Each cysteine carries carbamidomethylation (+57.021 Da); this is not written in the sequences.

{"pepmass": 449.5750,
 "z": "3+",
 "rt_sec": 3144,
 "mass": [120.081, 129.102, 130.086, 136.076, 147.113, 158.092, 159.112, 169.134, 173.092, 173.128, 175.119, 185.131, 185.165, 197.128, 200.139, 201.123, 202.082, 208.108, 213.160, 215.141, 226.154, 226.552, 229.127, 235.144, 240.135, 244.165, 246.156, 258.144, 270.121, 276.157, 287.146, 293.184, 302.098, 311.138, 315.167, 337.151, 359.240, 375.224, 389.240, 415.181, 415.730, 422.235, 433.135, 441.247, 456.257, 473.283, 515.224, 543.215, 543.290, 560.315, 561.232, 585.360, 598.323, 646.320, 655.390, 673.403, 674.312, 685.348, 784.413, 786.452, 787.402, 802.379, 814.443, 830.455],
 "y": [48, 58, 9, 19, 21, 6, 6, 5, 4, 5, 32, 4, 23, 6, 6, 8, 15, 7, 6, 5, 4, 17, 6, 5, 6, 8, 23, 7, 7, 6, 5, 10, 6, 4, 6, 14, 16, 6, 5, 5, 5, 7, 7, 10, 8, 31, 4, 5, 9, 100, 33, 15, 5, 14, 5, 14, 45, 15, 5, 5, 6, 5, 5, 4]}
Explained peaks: 158.092 y1-NH3; 173.128 internal-LS-CO; 175.119 y1; 201.123 internal-LS; 202.082 internal-SN; 229.127 y2-NH3; 246.156 y2; 302.098 internal-EGD; 315.167 internal-LSN; 359.240 y3; 415.181 internal-EGDI; 433.135 internal-MEGD; 456.257 y4-NH3; 473.283 y4; 543.290 y5-NH3; 560.315 y5; 561.232 b5; 646.320 a6; 655.390 y6-H2O; 673.403 y6; 674.312 b6; 787.402 b7
Peptide: KMEGDILSNIAR [99%]
PTMs: none
Precursor error: +0.6 ppm
Protein match: Glycosidase (Ferpe_1425, H9UDA4)
Order not shown by the fragments: K1-D5

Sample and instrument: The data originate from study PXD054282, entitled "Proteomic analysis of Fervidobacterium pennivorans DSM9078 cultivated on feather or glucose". The sample derives from Fervidobacterium pennivorans DSM 9078. Sample conditions: strain: DSM 9078; genome: CP003260. Enzyme: trypsin. The instrument was Orbitrap Exploris 480.